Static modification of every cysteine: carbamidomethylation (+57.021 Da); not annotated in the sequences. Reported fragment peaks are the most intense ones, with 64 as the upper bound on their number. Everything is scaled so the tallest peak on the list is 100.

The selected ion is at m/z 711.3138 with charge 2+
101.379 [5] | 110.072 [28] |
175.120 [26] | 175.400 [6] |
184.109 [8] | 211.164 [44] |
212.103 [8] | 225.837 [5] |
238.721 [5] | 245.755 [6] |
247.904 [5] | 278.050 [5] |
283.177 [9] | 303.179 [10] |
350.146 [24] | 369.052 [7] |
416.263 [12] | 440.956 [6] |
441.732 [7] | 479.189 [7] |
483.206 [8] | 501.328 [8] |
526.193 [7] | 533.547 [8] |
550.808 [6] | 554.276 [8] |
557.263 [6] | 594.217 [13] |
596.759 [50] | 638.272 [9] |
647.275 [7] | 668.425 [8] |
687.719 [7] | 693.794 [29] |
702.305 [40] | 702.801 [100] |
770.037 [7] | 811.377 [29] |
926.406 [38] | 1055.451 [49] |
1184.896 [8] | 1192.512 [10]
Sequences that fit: {"QTHEDEQNHQR": "confident, 99%"}
Modifications: none
Monoisotopic mass: 1420.6080 Da
Error: +3.6 ppm
Bonds covered: 8 of 10
Protein match: Repetin (RPTN, Q6XPR3)
Stretches of unproven order: E6-Q7, N8-H9
Explained peaks: 110.072 [immonium H], 175.120 [y(1)], 212.103 [b(2)-H2O], 303.179 [y(2)], 350.146 [b(3)-NH3], 479.189 [b(4)-NH3], 554.276 [y(4)], 594.217 [b(5)-NH3], 596.759 [y(9)++], 638.272 [y(10)-H2O++], 647.275 [y(10)++], 702.305 [p-H2O++], 702.801 [p-NH3++], 811.377 [y(6)], 926.406 [y(7)], 1055.451 [y(8)], 1192.512 [y(9)]

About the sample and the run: Species of origin: Homo sapiens. Sample conditions: material: stimulated saliva; extract: LysC and trypsin digest; method: nano-LC C18 reversed phase, Q Exactive HF, top12 DDA HCD. The proteins had been digested by trypsin. Fragmentation mode: HCD.